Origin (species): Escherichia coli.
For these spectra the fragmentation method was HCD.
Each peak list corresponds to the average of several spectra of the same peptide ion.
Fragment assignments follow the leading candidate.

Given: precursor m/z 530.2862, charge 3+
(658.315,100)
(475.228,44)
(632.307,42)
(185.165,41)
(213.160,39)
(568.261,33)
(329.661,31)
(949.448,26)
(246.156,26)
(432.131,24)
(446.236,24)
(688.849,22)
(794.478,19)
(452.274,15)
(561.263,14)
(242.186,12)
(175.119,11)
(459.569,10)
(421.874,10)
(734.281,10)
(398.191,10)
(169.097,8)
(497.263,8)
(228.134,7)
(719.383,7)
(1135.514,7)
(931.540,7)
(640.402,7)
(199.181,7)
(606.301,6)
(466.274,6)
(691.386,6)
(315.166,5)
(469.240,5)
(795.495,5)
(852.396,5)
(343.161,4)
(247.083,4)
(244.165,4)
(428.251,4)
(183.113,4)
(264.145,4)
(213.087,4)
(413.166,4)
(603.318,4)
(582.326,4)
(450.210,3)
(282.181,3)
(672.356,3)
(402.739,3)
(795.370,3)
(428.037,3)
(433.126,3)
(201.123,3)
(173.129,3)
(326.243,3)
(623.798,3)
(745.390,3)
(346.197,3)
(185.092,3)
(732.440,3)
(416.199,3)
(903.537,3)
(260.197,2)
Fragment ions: y1 at 175.12, int. PD-CO at 185.09, a2 at 185.17, int. PD at 213.09, b2 at 213.16, int. LK at 242.19, y2 at 246.16, int. KGE at 315.17, b3 at 326.24, y6++ at 329.66, y7++ at 398.19, int. PDAE at 413.17, y12+++ at 421.87, int. LKGE at 428.25, y4 at 446.24, y13+++ at 459.57, b9++ at 466.27, y9++ at 475.23, y14+++ at 497.26, y5 at 561.26, y11++ at 568.26, y12-NH3++ at 623.80, y12++ at 632.31, b6 at 640.40, y6 at 658.32, b13++ at 672.36, y13++ at 688.85, y14++ at 745.39, b8 at 794.48, y7 at 795.37, b8 iso1 at 795.50, y8 at 852.40, a9 at 903.54, b9 at 931.54, y9 at 949.45, y11 at 1135.51
First choice: VLLKGEPGHPDAEAR (99%)
Calculated mass: 1587.8369 Da | Intensity explained: 79% | Protein: D-galactose/methyl-galactoside binding periplasmic protein MglB (mglB, P0AEE5) | Location: 167-181 | Species: Escherichia coli | Residues whose order the peaks leave open: G5-E6, A12-E13